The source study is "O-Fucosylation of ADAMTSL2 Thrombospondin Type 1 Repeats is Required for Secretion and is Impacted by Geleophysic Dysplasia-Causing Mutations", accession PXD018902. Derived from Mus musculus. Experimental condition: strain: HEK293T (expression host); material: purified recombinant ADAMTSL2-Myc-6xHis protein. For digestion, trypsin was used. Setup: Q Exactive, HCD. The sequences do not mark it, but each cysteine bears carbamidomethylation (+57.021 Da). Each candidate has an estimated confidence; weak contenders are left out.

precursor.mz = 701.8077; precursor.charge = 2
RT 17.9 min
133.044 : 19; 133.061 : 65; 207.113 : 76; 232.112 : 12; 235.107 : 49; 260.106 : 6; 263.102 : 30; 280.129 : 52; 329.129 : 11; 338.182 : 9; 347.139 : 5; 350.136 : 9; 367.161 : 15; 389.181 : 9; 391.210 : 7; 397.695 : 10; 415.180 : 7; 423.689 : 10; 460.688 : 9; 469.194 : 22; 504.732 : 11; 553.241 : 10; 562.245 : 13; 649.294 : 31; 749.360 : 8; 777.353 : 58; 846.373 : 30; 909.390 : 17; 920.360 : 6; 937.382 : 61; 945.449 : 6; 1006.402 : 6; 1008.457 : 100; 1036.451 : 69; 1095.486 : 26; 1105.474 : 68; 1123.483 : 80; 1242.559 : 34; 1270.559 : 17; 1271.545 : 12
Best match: SFREEQCVSFN (99%)
Modifications: only the fixed ones; Elemental formula: C59H87N17O21S; Theoretical neutral mass: 1401.5983 Da; Error: +1.8 ppm; Bond coverage: 8 of 10; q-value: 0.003; Specificity: one end was not made by the enzyme; Residues whose order the peaks leave open: S1-F2
Labelled peaks:
133.04	Imm-C(cam)
133.06	y1+
207.11	a2+
232.11	int(CV-CO)
235.11	b2+
260.11	int(CV)
263.10	y2-NH3+
280.13	y2+
329.13	int(CVS-H2O)
347.14	int(CVS)
350.14	y3-NH3+
367.16	y3+
389.18	b6++
391.21	b3+
469.19	b7++
553.24	b9-H2O++
562.25	b9++
649.29	b5+
749.36	a6+
777.35	b6+
909.39	a7+
920.36	b7-NH3+
937.38	b7+
1008.46	a8+
1036.45	b8+
1095.49	a9+
1105.47	b9-H2O+
1123.48	b9+
1242.56	a10+
1270.56	b10+